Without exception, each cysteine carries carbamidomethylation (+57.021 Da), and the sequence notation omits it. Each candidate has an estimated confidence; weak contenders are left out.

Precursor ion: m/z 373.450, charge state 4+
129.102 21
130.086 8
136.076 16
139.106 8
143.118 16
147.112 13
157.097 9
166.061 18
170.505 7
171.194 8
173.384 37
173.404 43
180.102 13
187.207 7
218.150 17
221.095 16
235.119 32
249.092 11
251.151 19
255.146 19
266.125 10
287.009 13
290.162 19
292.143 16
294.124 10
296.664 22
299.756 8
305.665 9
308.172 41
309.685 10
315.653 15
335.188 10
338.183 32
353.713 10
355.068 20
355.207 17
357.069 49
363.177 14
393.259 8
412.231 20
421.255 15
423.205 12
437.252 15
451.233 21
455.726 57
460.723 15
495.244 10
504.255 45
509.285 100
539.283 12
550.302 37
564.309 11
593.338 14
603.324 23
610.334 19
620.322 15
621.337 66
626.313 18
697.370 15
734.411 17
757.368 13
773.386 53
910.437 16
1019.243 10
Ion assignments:
- y(1), 147.112
- y(2), 218.150
- y(3), 355.207
- y(4), 412.231
- y(5), 509.285
- y(5)^2, 255.146
- y(6), 610.334
- y(6)^2, 305.665
- y(7), 757.368
- b(3), 308.172
- b(4), 421.255
- b(5), 550.302
- b(6), 621.337
- b(7), 734.411
- y(1)-H2O, 129.102
- y(1)-NH3, 130.086
- y(3)-NH3, 338.183
- y(6)-H2O^2, 296.664
- b(3)-H2O, 290.162
- b(6)-H2O, 603.324
- a(2), 143.118
- a(4), 393.259
- a(6), 593.338
- int GHA, 266.125
- int PGH, 292.143
- int PGHA, 363.177
- int HLEA, 451.233
Top candidate: GLHLEALM[+15.9949]TPGHAK
Match confidence: 99%
Also possible: nothing close
Formula: C65H107N19O19S
Intensity explained: 47%
Bond coverage: 11 of 13
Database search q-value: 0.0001
Source protein: Hydroxyacylglutathione hydrolase (gloB1, A0A0D8FVL8)
Organism: Ferrimicrobium acidiphilum
Precursor neutral mass: 1489.771 Da
Order taken from the database: G1-H3

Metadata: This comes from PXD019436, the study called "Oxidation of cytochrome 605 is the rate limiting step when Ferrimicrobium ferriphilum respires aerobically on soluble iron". Material from Ferrimicrobium acidiphilum DSM 19497 was analysed. Sample details: run type: fraction series; strain: DSM 19497; material: cells; fraction: basic reverse phase fraction 10. For digestion, trypsin was used. Instrument used: Orbitrap Fusion. Fragmentation used: HCD.